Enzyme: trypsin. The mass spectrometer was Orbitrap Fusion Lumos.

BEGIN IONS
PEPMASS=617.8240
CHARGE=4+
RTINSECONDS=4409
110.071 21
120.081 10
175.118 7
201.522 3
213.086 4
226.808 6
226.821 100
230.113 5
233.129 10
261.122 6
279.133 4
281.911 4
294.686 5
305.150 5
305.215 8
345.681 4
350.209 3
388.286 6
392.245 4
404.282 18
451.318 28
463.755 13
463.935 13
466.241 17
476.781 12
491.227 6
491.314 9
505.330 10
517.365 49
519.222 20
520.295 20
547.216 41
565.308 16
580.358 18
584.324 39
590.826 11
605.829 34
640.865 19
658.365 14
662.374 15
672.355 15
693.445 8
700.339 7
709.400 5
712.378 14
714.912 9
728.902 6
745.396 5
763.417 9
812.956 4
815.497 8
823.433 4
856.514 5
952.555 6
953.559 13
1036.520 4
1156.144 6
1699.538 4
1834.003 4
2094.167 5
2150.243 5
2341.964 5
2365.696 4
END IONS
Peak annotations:
  110.071 Imm-H
  466.241 y3
  565.308 y4
  672.355 b9²⁺
  712.378 y5
  476.781 b6²⁺
  590.826 b8²⁺
  120.081 Imm-F
  491.314 b2
  815.497 b5
  305.215 whole tag
  175.118 y1
  728.902 b10²⁺
  952.555 b6
  392.245 b1
  823.433 parent³⁺
Peptide call: [+304.2071]-SVPVQHPMYIDGQFVTW[+3.9949]R (probable)
Modified residues: a TMTpro tag on the N-terminus and oxidation to kynurenine on W17
Molecular formula: C107[13C]7H171N27[15N]2O30S
Theoretical neutral mass: 2467.2643 Da
Precursor mass error: +1.1 ppm
Order taken from the database: P3-Q5, P7-M8, D11-Q13, T16-W17